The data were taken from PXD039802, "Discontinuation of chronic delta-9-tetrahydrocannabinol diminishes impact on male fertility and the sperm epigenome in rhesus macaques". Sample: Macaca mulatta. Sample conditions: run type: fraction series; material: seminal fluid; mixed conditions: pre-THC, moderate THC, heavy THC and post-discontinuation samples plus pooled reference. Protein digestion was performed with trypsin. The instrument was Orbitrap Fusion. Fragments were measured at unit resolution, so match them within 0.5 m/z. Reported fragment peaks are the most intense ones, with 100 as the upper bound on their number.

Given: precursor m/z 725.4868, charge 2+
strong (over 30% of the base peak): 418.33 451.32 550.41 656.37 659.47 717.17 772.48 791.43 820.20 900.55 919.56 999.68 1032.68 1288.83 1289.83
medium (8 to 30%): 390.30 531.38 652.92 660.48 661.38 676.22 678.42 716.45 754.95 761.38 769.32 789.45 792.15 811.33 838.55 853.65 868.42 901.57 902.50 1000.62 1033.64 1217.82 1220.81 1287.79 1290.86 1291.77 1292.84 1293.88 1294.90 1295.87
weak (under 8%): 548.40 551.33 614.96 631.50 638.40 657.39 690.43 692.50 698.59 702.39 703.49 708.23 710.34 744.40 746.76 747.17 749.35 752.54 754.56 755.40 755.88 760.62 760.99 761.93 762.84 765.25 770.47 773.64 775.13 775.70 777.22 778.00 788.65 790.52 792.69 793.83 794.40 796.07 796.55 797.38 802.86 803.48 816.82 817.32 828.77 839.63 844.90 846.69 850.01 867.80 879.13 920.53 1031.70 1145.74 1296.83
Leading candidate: (tmtpro)-LLQLLNK(tmtpro), 30% / (tmtpro)-LIQILNK(tmtpro), 30% / (tmtpro)-IIQIINK(tmtpro), 30%
Precursor neutral mass: 1448.959 Da
Peak identities (top candidate):
390.30 → a1+
418.33 → b1+
451.32 → y1+
531.38 → b2+
548.40 → y2-NH3+
631.50 → a3+
659.47 → b3+
678.42 → y3+
716.45 → parent-H2O++
754.56 → b4-H2O+
772.48 → b4+
773.64 → b4+ isotope
791.43 → y4+
919.56 → y5+
920.53 → y5+ isotope
999.68 → b6+
1000.62 → b6+ isotope
1032.68 → y6+
1033.64 → y6+ isotope